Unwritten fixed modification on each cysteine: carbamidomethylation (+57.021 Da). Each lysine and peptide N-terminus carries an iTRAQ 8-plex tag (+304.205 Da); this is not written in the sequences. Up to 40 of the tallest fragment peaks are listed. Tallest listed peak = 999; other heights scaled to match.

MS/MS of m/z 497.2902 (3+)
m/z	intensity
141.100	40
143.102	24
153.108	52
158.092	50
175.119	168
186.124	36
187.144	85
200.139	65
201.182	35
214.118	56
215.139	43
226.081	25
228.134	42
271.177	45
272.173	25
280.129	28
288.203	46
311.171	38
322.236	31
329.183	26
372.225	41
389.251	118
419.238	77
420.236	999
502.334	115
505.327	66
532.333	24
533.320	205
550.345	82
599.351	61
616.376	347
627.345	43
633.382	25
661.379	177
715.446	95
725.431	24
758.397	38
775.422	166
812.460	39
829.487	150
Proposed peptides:
1. DLQNVNITLR	99%
Elemental formula: C57[13C]7H112N19[15N]O20 | Matched intensity: 87% | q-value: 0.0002 | Neutral mass: 1488.849 Da
Fragment matches: b1 420.236, y5 616.376, b2 533.320, b3 661.379, y1 175.119, b4 775.422, y7 829.487, y3 389.251, y4 502.334, y6 715.446, internal-IT-CO 187.144, a2 505.327, internal-NI-CO 200.139, y5-NH3 599.351, internal-NV 214.118, y1-NH3 158.092, y2 288.203, y2-NH3 271.177, internal-IT 215.139, internal-NI 228.134, y3-NH3 372.225, y7-NH3 812.460, internal-NIT-H2O 311.171, b4-NH3 758.397, y3-H2O++ 186.124, internal-NIT 329.183, a3 633.382

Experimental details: Derived from Mus musculus. Conditions of this sample: material: cultured fibroblast cells; time: 24 h treatment; medium: DMEM with 10% fetal bovine serum; mixed in run: normal NIH-3T3 and Ras-transformed NIH-3T3 cells treated with vehicle (DMSO), geldanamycin, PU-H71 or pochoxime A. The sample was digested using trypsin. Spectra from TripleTOF 5600.